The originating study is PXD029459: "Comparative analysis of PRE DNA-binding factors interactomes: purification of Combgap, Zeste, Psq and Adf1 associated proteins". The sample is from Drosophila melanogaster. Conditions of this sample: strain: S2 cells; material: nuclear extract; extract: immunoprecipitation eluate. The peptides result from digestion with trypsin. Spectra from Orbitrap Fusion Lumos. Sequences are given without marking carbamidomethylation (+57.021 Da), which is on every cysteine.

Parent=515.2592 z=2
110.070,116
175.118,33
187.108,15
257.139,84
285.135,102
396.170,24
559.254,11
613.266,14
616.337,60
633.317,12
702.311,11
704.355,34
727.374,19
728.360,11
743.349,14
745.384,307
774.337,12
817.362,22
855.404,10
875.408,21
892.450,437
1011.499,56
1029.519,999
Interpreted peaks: y7 892.450; y6 745.384; Imm-H 110.070; b2 285.135; a2 257.139; y5 616.337; y1 175.118; b3-H2O 396.170; y7-NH3 875.408; y6-H2O 727.374; b5 613.266; y6-NH3 728.360; b7 855.404
Top hit: HFEQAIER
Match confidence: very strong
Mods: none
Molecular formula: C45H68N14O14
Monoisotopic mass: 1028.5039 Da
Error: -0.1 ppm
Explained intensity: 51%
Bond coverage: 5 of 7
From protein: AFG3 like matrix AAA peptidase subunit 2, isoform A (Afg3l2, Q8T4G5)
Location: 562-569
Species: Drosophila melanogaster
Neutral mass: 1028.504 Da
Stretches of unproven order: Q4-A5, I6-E7